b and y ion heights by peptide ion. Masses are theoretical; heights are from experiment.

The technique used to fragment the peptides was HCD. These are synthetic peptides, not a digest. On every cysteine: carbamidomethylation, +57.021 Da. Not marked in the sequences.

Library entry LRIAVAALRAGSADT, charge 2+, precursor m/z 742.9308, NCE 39
120.066 -> I=10 = y1
235.092 -> I=8 = y2
270.192 -> I=46 = b2
348.232 -> I=6 = b7^2
383.277 -> I=4 = b3
454.314 -> I=6 = b4
482.824 -> I=17 = b9^2
521.220 -> I=2 = y6
546.854 -> I=2 = b11^2
553.382 -> I=12 = b5
590.370 -> I=4 = b12^2
624.419 -> I=23 = b6
625.888 -> I=6 = b13^2
677.321 -> I=6 = y7
683.402 -> I=100 = b14^2
686.389 -> I=6 = y14^2
695.456 -> I=48 = b7
790.405 -> I=4 = y8
808.540 -> I=19 = b8
861.442 -> I=12 = y9
932.480 -> I=27 = y10
1031.548 -> I=17 = y11
1102.585 -> I=33 = y12
1215.669 -> I=31 = y13

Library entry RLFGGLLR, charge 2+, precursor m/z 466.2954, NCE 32
175.119 -> I=73 = y1
270.192 -> I=2 = b2
288.203 -> I=3 = y2
417.261 -> I=2 = b3
474.282 -> I=1 = b4
515.330 -> I=100 = y5
531.304 -> I=17 = b5
644.388 -> I=44 = b6
662.398 -> I=35 = y6
757.472 -> I=22 = b7
775.482 -> I=31 = y7

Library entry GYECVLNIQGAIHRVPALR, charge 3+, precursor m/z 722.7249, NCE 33
175.119 -> I=12 = y1
221.092 -> I=21 = b2
350.135 -> I=6 = b3
424.764 -> I=3 = y7^2
456.293 -> I=6 = y4
481.306 -> I=2 = y8^2
510.165 -> I=4 = b4
516.825 -> I=1 = y9^2
545.336 -> I=14 = y10^2
555.361 -> I=3 = y5
609.234 -> I=3 = b5
609.365 -> I=31 = y11^2
665.907 -> I=24 = y12^2
722.928 -> I=79 = y13^2
779.470 -> I=100 = y14^2
829.005 -> I=45 = y15^2
909.020 -> I=48 = y16^2
973.541 -> I=26 = y17^2

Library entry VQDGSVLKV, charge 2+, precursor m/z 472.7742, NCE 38
118.086 -> I=8 = y1
228.134 -> I=33 = b2
246.181 -> I=100 = y2
343.161 -> I=5 = b3
359.265 -> I=42 = y3
414.235 -> I=7 = b8^2
458.334 -> I=8 = y4
487.215 -> I=7 = b5
545.366 -> I=3 = y5
602.387 -> I=13 = y6
717.414 -> I=19 = y7
827.462 -> I=4 = b8
845.473 -> I=5 = y8

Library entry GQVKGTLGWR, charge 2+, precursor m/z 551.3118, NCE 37
175.119 -> I=12 = y1
186.087 -> I=85 = b2
285.156 -> I=6 = b3
361.198 -> I=2 = y2
409.238 -> I=16 = y7^2
418.220 -> I=9 = y3
458.772 -> I=4 = y8^2
470.272 -> I=1 = b5
531.304 -> I=8 = y4
632.352 -> I=12 = y5
689.373 -> I=100 = y6
817.468 -> I=58 = y7
916.536 -> I=26 = y8

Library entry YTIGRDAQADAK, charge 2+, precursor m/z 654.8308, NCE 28
147.113 -> I=22 = y1
218.150 -> I=65 = y2
265.118 -> I=9 = b2
333.177 -> I=7 = y3
404.214 -> I=6 = y4
453.227 -> I=2 = b8^2
466.233 -> I=2 = y9^2
522.775 -> I=8 = y10^2
546.259 -> I=7 = b10^2
573.299 -> I=9 = y11^2
591.325 -> I=3 = b5
603.310 -> I=7 = y6
706.352 -> I=10 = b6
718.337 -> I=2 = y7
777.389 -> I=4 = b7
905.448 -> I=13 = b8
931.459 -> I=7 = y9
976.485 -> I=9 = b9
1044.543 -> I=7 = y10
1091.512 -> I=100 = b10
1162.549 -> I=28 = b11

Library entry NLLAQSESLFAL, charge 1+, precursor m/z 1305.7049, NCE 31
228.134 -> I=95 = b2
341.218 -> I=100 = b3
412.255 -> I=51 = b4
540.314 -> I=35 = b5
627.346 -> I=21 = b6
756.389 -> I=21 = b7
843.421 -> I=29 = b8
956.505 -> I=14 = b9

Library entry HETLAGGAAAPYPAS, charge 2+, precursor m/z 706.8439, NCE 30
106.050 -> I=5 = y1
177.087 -> I=2 = y2
267.109 -> I=4 = b2
274.140 -> I=100 = y3
368.156 -> I=2 = b3
369.182 -> I=4 = b8^2
404.701 -> I=9 = b9^2
437.203 -> I=6 = y4
440.220 -> I=7 = b10^2
481.241 -> I=2 = b4
488.746 -> I=3 = b11^2
534.256 -> I=16 = y5
552.278 -> I=7 = b5
605.293 -> I=4 = y6
609.299 -> I=4 = b6
666.321 -> I=4 = b7
737.358 -> I=11 = b8
808.395 -> I=21 = b9
861.410 -> I=3 = y10
879.432 -> I=59 = b10
976.485 -> I=4 = b11
1139.548 -> I=38 = b12